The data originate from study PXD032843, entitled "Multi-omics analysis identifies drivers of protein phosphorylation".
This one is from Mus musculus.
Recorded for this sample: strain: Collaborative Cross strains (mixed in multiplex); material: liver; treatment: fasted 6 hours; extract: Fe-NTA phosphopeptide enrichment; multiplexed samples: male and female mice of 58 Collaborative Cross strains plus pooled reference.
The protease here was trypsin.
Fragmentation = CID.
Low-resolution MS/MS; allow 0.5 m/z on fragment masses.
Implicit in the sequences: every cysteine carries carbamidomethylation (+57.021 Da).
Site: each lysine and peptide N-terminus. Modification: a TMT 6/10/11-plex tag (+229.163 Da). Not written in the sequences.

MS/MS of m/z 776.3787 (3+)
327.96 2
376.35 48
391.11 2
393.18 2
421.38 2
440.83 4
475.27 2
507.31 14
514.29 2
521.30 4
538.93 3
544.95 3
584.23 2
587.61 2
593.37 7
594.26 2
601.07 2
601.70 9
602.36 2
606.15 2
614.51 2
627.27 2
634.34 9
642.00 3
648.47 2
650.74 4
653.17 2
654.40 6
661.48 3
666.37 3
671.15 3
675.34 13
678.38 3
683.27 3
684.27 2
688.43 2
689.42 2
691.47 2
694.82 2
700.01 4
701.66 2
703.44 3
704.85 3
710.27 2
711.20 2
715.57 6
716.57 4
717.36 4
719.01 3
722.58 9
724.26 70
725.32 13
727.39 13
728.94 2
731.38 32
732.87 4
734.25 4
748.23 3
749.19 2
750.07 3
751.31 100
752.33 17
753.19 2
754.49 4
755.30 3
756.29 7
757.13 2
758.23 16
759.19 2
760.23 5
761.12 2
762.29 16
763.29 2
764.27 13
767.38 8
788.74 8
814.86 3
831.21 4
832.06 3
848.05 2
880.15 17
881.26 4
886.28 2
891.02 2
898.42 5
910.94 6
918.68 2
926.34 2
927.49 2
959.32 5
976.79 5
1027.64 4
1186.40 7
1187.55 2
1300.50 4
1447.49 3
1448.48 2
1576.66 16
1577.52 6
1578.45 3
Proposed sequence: YQLQS(ph)QENFEPFMK
ID confidence: 99%
Other contenders: nothing close
Mods: phosphorylation on S5 | Formula: C97[13C]8H158N21[15N]2O32PS | Monoisotopic mass: 2326.1111 Da | Explained intensity: 58% | Cleavages seen: 12 of 13 | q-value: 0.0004 | Source protein: Fatty acid-binding protein, liver (Fabp1, P12710) | Residues: 7-20 | Organism: Mus musculus | Order not shown by the fragments: Q6-E7
Fragment ions:
  376.35 y1+
  393.18 b1+
  507.31 y2+
  521.30 b2+
  544.95 b7-H3PO4++
  601.70 b8-H3PO4++
  634.34 b3+
  650.74 b8++
  654.40 y3+
  675.34 b9-H3PO4++
  700.01 y9++
  724.26 b9++
  751.31 y4+
  752.33 y4+ M+1
  762.29 b4+
  763.29 b4+ M+1
  788.74 b10++ or b11-H3PO4++
  880.15 y5+
  881.26 y5+ M+1
  910.94 b12++
  1027.64 y6+
  1186.40 b7+
  1187.55 b7+ M+1
  1300.50 b8+
  1447.49 b9+
  1448.48 b9+ M+1
  1576.66 b10+
  1577.52 b10+ M+1